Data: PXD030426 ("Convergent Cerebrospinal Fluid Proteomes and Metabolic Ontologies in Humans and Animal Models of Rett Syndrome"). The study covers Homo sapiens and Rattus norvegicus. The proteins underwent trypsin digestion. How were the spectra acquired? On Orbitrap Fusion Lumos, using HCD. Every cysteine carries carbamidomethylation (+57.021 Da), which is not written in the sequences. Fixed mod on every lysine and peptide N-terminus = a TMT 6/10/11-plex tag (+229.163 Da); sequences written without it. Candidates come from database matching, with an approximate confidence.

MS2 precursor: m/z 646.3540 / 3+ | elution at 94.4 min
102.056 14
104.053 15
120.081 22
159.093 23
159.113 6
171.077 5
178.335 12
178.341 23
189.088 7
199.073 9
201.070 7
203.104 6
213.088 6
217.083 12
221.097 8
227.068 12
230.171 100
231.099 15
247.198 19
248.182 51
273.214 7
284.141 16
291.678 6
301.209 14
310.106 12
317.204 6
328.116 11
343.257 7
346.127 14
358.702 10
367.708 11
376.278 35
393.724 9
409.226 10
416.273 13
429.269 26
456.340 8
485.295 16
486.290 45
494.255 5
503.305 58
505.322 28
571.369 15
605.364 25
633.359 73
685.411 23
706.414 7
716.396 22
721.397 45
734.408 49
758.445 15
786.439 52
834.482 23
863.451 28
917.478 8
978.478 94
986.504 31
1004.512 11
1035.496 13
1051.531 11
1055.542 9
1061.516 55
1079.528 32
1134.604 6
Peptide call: SVSPWMSVLSEEK, 99%
Modifications: only the fixed ones; Theoretical neutral mass: 1936.0381 Da; Mass error: +1.0 ppm; Observed mass: 1936.040 Da; Residues the ladder does not order: P4-W5, S10-E11
Matched peaks: 376.28 -> y1, 505.32 -> y2, 721.40 -> y4, 834.48 -> y5, 317.20 -> b1, 416.27 -> b2, 503.31 -> b3, 786.44 -> b5, 917.48 -> b6, 1004.51 -> b7, 1134.60 -> y8-NH3, 485.30 -> b3-H2O, 986.50 -> b7-H2O, 758.45 -> a5, 328.12 -> internal-SEE-H2O, 346.13 -> internal-SEE, 102.06 -> immonium E, 104.05 -> immonium M, 159.09 -> immonium W, 230.17 -> intact tag